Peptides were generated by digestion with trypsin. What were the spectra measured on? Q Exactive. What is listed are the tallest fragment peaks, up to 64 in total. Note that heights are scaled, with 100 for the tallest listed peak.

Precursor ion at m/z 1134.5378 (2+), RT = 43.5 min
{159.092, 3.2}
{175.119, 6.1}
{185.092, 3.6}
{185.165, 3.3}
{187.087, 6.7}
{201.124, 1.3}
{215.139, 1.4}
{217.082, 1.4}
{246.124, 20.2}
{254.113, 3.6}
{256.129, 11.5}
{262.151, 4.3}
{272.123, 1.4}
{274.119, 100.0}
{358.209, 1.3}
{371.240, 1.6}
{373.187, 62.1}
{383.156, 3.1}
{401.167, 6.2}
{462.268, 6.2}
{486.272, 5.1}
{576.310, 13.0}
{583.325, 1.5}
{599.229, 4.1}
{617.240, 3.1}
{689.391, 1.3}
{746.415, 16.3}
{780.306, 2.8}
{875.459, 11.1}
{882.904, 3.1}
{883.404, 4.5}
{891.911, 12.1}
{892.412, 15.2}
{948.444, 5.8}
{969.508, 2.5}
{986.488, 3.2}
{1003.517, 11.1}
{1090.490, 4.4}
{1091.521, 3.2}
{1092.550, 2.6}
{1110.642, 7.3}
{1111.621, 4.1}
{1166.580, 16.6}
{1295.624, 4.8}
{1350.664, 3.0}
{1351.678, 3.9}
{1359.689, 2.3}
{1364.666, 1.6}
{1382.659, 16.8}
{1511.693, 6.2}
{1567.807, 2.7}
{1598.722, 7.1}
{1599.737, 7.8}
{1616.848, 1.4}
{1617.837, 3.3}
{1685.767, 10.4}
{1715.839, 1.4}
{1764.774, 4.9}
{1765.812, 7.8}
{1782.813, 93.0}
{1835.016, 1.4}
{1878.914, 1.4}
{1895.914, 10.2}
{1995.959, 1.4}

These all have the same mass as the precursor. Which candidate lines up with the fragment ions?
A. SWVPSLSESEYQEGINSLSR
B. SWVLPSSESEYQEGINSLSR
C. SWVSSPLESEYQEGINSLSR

Answer: B, SWVLPSSESEYQEGINSLSR. Matched b and y ion counts: 17 for A, 21 for B and 16 for C.

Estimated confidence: confident
Peak identities: 159.092 = imm(W), 175.119 = y1, 185.092 = int PS, 201.124 = int SL, 217.082 = int SE, 246.124 = a2, 254.113 = int PSS-18, 262.151 = y2, 272.123 = int PSS, 274.119 = b2, 358.209 = y3-17, 373.187 = b3, 401.167 = int PSSE, 462.268 = y4, 486.272 = b4, 576.310 = y5, 583.325 = b5, 617.240 = int PSSESE, 689.391 = y6, 746.415 = y7, 875.459 = y8, 882.904 = y16-18^2, 883.404 = y16-17^2, 891.911 = y16^2, 892.412 = y16^2+i, 986.488 = y9-17, 1003.517 = y9, 1166.580 = y10, 1295.624 = y11, 1382.659 = y12, 1511.693 = y13, 1598.722 = y14, 1599.737 = y14+i, 1685.767 = y15, 1782.813 = y16, 1895.914 = y17